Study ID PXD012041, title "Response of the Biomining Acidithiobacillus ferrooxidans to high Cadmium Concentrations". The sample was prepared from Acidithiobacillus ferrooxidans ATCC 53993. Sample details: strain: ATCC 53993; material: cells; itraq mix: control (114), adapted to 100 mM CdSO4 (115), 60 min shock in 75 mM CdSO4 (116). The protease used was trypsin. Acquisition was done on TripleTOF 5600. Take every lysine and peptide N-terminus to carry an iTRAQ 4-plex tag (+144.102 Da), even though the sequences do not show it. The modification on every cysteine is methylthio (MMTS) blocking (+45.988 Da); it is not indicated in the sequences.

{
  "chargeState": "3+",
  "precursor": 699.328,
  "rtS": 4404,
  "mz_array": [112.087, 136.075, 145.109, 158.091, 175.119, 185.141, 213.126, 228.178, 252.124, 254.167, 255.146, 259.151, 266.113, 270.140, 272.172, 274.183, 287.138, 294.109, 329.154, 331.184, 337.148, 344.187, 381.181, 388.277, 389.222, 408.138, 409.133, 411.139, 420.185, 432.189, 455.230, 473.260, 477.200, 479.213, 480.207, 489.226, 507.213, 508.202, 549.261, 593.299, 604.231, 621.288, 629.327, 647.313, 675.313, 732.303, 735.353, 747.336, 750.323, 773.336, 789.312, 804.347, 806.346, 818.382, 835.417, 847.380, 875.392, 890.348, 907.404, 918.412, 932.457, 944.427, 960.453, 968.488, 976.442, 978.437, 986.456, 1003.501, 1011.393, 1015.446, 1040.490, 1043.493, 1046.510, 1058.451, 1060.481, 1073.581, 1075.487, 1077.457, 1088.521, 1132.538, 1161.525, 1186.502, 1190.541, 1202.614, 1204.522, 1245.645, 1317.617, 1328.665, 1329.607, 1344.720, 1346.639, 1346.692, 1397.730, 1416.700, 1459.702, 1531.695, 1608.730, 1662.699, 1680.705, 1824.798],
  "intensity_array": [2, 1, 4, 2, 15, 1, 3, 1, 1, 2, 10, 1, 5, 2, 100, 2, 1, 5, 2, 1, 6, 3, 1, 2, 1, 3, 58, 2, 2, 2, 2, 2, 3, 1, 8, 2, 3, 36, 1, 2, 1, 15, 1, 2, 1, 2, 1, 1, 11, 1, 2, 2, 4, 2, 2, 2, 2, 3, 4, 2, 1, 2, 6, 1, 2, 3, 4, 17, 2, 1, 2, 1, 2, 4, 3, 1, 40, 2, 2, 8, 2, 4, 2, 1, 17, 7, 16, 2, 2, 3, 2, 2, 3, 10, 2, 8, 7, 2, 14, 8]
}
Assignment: CDVIEPATGQGYERDPR
Match probability: 99%
Other candidates: -
Modifications: only the fixed ones
Molecular formula: C84[13C]3H138N25[15N]O30S2
Backbone bonds with an ion: 10 of 16
Measured neutral mass: 2094.962 Da
Assigned peaks: R-NH3 immonium 112.09, Y immonium 136.08, whole tag 145.11, y1-NH3 158.09, y1 175.12, y2-NH3 255.15, a1 266.11, y2 272.17, internal TGQ 287.14, b1 294.11, b2 409.13, a3 480.21, b3 508.20, b4 621.29, b5 750.32, y6-NH3 818.38, y6 835.42, b6 847.38, y7-NH3 875.39, b7 918.41, y9-NH3 1060.48, y10-NH3 1161.53, y12-NH3 1329.61, y12 1346.64, b15 1824.80